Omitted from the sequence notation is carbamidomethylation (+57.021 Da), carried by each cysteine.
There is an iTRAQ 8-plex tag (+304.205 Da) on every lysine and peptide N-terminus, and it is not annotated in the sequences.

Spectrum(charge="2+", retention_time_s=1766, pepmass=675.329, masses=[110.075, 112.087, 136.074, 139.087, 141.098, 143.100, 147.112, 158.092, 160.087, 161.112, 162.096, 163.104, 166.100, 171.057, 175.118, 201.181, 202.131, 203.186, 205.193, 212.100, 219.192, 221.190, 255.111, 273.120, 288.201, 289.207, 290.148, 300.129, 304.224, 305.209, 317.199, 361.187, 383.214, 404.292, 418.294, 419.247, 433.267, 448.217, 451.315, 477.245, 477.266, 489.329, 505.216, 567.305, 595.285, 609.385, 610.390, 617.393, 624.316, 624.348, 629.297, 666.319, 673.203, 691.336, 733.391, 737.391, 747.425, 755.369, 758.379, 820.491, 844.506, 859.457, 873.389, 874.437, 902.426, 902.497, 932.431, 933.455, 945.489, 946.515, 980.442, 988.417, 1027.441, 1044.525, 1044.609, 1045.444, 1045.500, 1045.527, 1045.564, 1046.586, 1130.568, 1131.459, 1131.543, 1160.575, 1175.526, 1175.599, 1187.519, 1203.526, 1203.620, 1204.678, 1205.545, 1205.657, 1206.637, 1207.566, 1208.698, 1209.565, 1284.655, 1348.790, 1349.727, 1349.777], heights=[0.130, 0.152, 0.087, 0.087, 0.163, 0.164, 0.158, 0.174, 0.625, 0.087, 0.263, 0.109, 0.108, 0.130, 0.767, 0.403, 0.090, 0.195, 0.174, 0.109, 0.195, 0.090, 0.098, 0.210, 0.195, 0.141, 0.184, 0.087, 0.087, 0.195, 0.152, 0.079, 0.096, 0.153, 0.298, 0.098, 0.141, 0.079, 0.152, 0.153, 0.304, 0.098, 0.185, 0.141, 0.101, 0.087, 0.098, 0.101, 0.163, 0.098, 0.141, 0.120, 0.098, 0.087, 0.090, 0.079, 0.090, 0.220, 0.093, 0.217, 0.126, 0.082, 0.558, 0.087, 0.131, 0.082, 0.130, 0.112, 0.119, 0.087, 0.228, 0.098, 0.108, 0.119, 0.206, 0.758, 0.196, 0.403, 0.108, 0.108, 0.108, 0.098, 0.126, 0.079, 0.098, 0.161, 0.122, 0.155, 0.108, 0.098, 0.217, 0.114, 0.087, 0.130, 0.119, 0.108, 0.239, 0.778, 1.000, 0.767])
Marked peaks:
175.12 → y1 +R
290.15 → y2 +D
361.19 → y3 +A
448.22 → y4 +S
595.29 → y5 +F
873.39 → y7 +FM
988.42 → y8 +D
477.27 → b2 +GD
755.37 → b4 +FM
902.43 → b5 +F
1175.53 → b8 +SAD
158.09 → y1-NH3
273.12 → y2-NH3
874.44 → a5
666.32 → parent-H2O++
112.09 → Imm-R-NH3
Proposed peptide: GDFMFSADR (prob. 0.90)
Mods: only the fixed ones
Elemental formula: C52[13C]7H88N15[15N]O18S
Backbone bonds with an ion: 7 of 8
Taxon: Mus musculus
Observed mass: 1348.643 Da
Residues whose order the peaks leave open: F3-M4

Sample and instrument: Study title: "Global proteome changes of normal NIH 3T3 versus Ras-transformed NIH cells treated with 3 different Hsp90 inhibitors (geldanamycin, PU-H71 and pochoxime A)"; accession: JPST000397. In terms of species, the sample is from Mus musculus. Sample conditions: material: cultured fibroblast cells; time: 24 h treatment; medium: DMEM with 10% fetal bovine serum; mixed in run: normal NIH-3T3 and Ras-transformed NIH-3T3 cells treated with vehicle (DMSO), geldanamycin, PU-H71 or pochoxime A. The protease here was trypsin. Instrument = TripleTOF 5600.